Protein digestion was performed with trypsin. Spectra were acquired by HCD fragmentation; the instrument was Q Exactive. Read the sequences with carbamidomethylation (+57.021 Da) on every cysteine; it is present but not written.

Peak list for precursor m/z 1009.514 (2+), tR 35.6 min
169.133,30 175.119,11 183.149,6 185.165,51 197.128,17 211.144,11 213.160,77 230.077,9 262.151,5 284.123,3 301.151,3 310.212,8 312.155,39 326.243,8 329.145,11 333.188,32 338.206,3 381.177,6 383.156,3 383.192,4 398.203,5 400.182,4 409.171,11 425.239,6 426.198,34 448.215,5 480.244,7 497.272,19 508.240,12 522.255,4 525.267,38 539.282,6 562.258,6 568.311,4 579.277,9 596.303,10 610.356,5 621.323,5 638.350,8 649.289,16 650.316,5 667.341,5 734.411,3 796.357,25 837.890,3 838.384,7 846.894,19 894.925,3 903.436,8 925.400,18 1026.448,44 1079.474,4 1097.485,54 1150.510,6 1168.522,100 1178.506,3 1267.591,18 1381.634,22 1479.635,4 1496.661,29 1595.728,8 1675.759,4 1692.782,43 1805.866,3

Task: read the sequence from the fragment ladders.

At charge 2+, a precursor m/z of 1009.514 gives a neutral mass of 2017.013 Da.

Reading from the C-terminal end, the y series starts at water plus a proton (19.018):
y1 175.119: +156.101 = R
y2 262.151: +87.032 = S
y3 333.188: +71.037 = A
y4 448.215: +115.027 = D
y5 562.258: +114.043 = N
y6 649.289: +87.031 = S
y7 796.357: +147.068 = F
y8 925.400: +129.043 = E
y9 1026.448: +101.048 = T
y10 1097.485: +71.037 = A
y11 1168.522: +71.037 = A
y12 1267.591: +99.069 = V
y13 1381.634: +114.043 = N
y14 1496.661: +115.027 = D
y15 1595.728: +99.067 = V
y16 1692.782: +97.054 = P
y17 1805.866: +113.084 = L/I
MH+ - last y ion: 212.15 = maybe L/I + V; order not shown

b ladder, read from the N-terminal end, beginning with a proton (1.007):
b2 213.160: +212.153 = maybe L/I + V; order not shown
b3 326.243: +113.083 = L/I

Together the steps give (212.153 Da)LPVDNVAATEFSNDASR, with each open stretch written as its mass. I and L are not distinguished.

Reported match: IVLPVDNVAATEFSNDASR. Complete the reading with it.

212.153 Da is IV, whose residues add up to 212.152.
The peptide's calculated mass is 2017.012 Da.

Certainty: 0.99
Interpreted peaks: 169.133: int(PV-CO) | 175.119: y1 | 183.149: int(LP-CO) | 185.165: a2 | 197.128: int(PV) | 211.144: int(LP) | 213.160: b2 | 230.077: int(DN) | 262.151: y2 | 310.212: int(VLP) | 312.155: int(PVD) | 326.243: b3 | 329.145: int(VDN) | 333.188: y3 | 400.182: int(DNVA) | 425.239: int(LPVD) | 426.198: int(PVDN) | 448.215: y4 | 525.267: int(PVDNV) | 562.258: y5 | 596.303: int(PVDNVA) | 649.289: y6 | 734.411: b7-NH3 | 796.357: y7 | 837.890: y16-H2O++ | 838.384: y16-NH3++ | 846.894: y16++ | 894.925: y17-NH3++ | 903.436: y17++ | 925.400: y8 | 1026.448: y9 | 1079.474: y10-H2O | 1097.485: y10 | 1150.510: y11-H2O | 1168.522: y11 | 1267.591: y12 | 1381.634: y13 | 1479.635: y14-NH3 | 1496.661: y14 | 1595.728: y15 | 1675.759: y16-NH3 | 1692.782: y16 | 1805.866: y17